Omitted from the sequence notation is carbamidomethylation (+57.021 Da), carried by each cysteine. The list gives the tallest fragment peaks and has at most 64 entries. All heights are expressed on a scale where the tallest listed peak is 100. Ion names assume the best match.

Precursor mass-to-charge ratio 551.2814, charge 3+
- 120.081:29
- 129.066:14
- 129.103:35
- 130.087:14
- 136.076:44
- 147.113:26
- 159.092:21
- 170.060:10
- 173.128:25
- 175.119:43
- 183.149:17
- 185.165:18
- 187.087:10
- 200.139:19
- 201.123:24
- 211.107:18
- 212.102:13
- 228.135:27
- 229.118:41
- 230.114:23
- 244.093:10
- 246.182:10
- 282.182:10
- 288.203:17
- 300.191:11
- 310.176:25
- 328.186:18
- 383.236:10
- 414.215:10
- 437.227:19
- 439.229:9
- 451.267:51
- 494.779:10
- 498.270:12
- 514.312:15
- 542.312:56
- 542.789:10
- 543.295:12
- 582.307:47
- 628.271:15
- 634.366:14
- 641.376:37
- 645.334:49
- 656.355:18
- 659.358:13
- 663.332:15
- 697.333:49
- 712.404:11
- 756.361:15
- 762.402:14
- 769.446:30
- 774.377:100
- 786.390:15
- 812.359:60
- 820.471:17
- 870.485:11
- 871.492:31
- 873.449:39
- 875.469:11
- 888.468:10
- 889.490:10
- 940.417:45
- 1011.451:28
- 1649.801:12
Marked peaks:
- y6, 812.359
- b4, 542.312
- y3, 451.267
- y5, 697.333
- y4, 582.307
- y8, 940.417
- imm(Y), 136.076
- y1, 175.119
- b5, 641.376
- b2-H2O++, 120.081
- y9, 1011.451
- internal VAG, 228.135
- imm(W), 159.092
- y2, 288.203
- a4, 514.312
- internal GAD, 244.093
- internal QWV, 414.215
Assignment: KQWVVAGADDMYIR
Probability: 0.98
Could also be: none close
Mods: none; Molecular formula: C74H114N20O21S; Calculated monoisotopic mass: 1650.8188 Da; Intensity explained: 39%; Bond coverage: 9 of 13; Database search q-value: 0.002; Measured neutral mass: 1650.822 Da; Stretches of unproven order: K1-V4, G7-A8

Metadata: In terms of species, the sample is from Arabidopsis thaliana. Sample details: strain: Col-0; material: root; treatment: biotin 150 µM, 1 h; extract: streptavidin pull-down of biotinylated proteins. Proteins were subjected to digestion with trypsin. These spectra were measured on Q Exactive HF. Processing: isotope clusters collapsed and converted to charge 1; other peaks left as measured.